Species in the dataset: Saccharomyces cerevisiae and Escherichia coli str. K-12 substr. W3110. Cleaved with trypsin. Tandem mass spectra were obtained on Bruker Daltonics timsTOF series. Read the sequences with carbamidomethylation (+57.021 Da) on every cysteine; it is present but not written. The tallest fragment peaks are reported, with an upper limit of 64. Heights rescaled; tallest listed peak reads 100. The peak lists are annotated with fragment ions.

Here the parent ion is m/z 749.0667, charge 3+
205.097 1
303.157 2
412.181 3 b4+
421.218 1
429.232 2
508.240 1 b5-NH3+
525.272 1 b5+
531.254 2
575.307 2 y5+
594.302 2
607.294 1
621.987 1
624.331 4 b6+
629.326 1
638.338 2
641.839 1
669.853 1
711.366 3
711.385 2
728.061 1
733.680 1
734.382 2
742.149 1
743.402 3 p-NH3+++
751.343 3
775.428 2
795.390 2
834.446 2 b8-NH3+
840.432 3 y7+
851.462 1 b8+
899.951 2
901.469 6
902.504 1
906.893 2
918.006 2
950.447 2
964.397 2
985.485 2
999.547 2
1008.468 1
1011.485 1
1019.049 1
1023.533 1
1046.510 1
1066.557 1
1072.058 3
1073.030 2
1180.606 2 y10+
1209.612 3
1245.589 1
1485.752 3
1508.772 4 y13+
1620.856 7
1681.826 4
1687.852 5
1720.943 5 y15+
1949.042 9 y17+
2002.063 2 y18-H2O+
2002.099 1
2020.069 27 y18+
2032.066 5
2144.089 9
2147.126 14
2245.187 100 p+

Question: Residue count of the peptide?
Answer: 20 residues.

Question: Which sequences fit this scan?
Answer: PQADLVINLTPDKQHSDVVR, probability 99%

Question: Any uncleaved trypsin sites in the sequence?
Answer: The chain stayed uncut after K13, which makes 1.